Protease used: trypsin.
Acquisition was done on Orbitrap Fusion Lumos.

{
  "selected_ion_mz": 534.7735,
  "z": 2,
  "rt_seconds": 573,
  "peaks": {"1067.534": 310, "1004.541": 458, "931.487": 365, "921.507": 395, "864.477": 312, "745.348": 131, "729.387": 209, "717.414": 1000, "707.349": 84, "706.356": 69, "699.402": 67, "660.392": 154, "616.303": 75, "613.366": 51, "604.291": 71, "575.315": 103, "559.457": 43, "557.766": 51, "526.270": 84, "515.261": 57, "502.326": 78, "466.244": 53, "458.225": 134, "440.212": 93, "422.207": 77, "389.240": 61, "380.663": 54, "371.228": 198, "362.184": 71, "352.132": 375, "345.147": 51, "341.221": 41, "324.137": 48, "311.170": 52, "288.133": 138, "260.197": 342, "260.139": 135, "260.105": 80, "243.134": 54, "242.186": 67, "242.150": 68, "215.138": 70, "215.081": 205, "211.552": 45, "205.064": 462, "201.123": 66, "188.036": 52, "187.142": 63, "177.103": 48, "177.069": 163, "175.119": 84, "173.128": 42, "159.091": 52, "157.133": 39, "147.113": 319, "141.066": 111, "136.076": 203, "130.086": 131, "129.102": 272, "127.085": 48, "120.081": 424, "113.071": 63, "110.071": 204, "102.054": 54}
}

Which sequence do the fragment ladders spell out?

Since the precursor at m/z 534.7735 has charge 2+, its neutral mass is 1067.532 Da.

y ions in order from the C-terminus, measured from water plus a proton (19.018):
y1 147.113: +128.095 = K
y2 260.197: +113.084 = L/I
y3 389.240: +129.043 = E
y4 502.326: +113.086 = L/I
y6 660.392: +158.066 = a gap, perhaps A + S, or G + T
y7 717.414: +57.022 = G
y8 864.477: +147.063 = F
y9 921.507: +57.030 = G
From the last y ion to the whole peptide (MH+): 147.03 = M(+15.99)

b series (read from the N-terminus; start 1.007, a proton):
b2 205.064: +204.057 = a gap, perhaps G + M(+15.99)
b3 352.132: +147.068 = F

Combined: M[Oxidation]GFG<158.066>LELK. These steps give only the mass of each gap. Any L could be I.

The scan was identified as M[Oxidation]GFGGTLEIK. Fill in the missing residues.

158.066 Da is GT, whose residues add up to 158.069.
Whole peptide: calculated 1067.532 Da, measured 1067.532.

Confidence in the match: 99%
Peak annotations:
102.054	imm. E
120.081	imm. F
129.102	y1-18
130.086	y1-17
141.066	b2-64
147.113	y1
177.069	a2
187.142	int(TL-28)
205.064	b2
215.138	int(TL)
242.186	y2-18
243.134	int(LE)
260.197	y2
288.133	b3-64
324.137	a3
352.132	b3
371.228	y3-18
389.240	y3
502.326	y4
660.392	y6
699.402	y7-18
717.414	y7
745.348	b8-64
864.477	y8
921.507	y9